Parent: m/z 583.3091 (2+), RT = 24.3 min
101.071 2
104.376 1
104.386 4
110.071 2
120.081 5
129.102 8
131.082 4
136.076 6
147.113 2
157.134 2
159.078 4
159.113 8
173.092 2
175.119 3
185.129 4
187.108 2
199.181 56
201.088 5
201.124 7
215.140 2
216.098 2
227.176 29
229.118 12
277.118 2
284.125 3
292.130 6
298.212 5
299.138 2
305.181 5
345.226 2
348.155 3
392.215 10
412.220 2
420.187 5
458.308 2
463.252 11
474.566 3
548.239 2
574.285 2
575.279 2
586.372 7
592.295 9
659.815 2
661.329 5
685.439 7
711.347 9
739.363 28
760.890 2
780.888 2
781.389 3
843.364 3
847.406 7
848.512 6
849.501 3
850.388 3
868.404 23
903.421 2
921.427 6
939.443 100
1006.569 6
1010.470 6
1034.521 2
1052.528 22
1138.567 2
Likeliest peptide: ILAEFEASGTK [99%]
PTMs: none; Precursor error: +0.9 ppm; From protein: Protein BatD (Celly_1141, F0RFM1); Residues: 463-473; Taxon: Cellulophaga lytica; Neutral mass: 1164.604 Da
Identified fragments:
mz,ion
120.081,imm F
129.102,y1-H2O
131.082,int AS-CO
147.113,y1
157.134,int LA-CO
159.078,int AS
173.092,int AE-CO
185.129,int LA
199.181,a2
201.088,int AE
216.098,int ASG
227.176,b2
277.118,int EF
298.212,b3
305.181,y3
348.155,int AEF
392.215,y4
463.252,y5
574.285,y6-H2O
592.295,y6
739.363,y7
850.388,y8-H2O
868.404,y8
921.427,y9-H2O
939.443,y9
1034.521,y10-H2O
1052.528,y10
Likely interfering peptide: VEVPADKYWGAQTER (3+, m/z 583.63): y1 175.119, b2 229.118, y6 661.329, y7 847.406, y8 1010.470, y9 1138.567

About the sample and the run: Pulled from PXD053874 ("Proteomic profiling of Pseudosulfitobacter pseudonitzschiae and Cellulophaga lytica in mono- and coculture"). Species in the dataset: Cellulophaga lytica and Pseudosulfitobacter pseudonitzschiae. The sample: material: cells from agar colonies; medium: RMAR agar (1.2% agar). Enzymatic digestion was performed using trypsin. Recorded with HCD fragmentation (instrument: Orbitrap Exploris 480).